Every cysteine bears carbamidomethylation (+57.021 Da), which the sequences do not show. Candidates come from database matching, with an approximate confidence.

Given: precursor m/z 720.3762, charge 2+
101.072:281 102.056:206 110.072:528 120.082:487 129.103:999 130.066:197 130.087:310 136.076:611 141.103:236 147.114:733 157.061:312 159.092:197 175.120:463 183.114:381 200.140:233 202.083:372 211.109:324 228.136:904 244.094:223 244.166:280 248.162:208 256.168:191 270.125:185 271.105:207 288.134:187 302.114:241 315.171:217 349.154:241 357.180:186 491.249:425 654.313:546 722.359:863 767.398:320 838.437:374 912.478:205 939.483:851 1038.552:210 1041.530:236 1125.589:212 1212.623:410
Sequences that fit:
- INSSVTALYNETK - 0.99
Mods: none
Calculated mass: 1438.7304 Da
Precursor error: +5.2 ppm
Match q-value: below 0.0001
Protein: Exomer complex subunit (BUD7, Q59N76)
Protein positions: 707-719
Observed mass: 1438.738 Da
Order not fixed by the main ion series: I1-N2, N10-E11
Labelled peaks:
ion	m/z
y1	147.114
y2	248.162
y4	491.249
y5	654.313
y6	767.398
y7	838.437
y8	939.483
y9	1038.552
y10	1125.589
y11	1212.623
b2	228.136
b3	315.171
y1-H2O	129.103
y1-NH3	130.087
b2-NH3	211.109
a2	200.140
NS internal	202.083
NE internal	244.094
immonium E	102.056
immonium Y	136.076

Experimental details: This sample is of Candida albicans origin. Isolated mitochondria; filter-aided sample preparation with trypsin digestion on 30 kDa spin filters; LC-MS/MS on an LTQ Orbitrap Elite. Sample conditions: material: isolated mitochondria; extract: FASP trypsin digest. Protein cleavage by trypsin. Run on LTQ Orbitrap Elite, fragmented with HCD.